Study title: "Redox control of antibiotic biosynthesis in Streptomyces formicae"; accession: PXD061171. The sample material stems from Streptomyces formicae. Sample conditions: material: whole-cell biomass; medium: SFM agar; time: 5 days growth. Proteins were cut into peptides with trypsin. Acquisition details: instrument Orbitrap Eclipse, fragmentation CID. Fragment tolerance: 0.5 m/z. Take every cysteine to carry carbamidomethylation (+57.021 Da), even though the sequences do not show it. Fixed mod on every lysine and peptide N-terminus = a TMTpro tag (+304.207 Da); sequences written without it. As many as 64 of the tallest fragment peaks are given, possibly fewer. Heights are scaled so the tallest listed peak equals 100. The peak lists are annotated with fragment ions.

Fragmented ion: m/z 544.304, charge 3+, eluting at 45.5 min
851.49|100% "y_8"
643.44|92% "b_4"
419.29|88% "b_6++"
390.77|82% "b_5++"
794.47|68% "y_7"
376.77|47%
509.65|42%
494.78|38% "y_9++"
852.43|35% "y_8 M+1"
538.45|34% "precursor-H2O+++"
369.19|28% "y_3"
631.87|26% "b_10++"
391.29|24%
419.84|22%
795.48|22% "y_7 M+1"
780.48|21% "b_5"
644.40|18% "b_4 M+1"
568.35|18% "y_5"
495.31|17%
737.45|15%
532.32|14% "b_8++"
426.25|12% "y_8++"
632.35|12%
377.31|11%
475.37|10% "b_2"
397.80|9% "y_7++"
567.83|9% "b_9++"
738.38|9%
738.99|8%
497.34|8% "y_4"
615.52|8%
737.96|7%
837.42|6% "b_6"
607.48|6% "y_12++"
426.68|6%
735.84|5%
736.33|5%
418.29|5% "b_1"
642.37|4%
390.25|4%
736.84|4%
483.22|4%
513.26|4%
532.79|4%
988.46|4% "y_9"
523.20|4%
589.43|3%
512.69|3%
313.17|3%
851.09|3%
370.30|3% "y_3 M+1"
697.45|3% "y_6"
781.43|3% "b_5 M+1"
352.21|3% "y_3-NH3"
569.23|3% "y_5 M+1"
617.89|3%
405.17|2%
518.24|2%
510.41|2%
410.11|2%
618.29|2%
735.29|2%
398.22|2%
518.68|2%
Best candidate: LGPAHGPEAQPPR (prob. 99%)
PTMs: only the fixed ones
Molecular formula: C66[13C]7H116N20[15N]2O20
Share of listed intensity explained: 72%
Bonds covered: 9 of 12
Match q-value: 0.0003
Protein match: Trehalase (KY5_1677, A0A291Q5C8)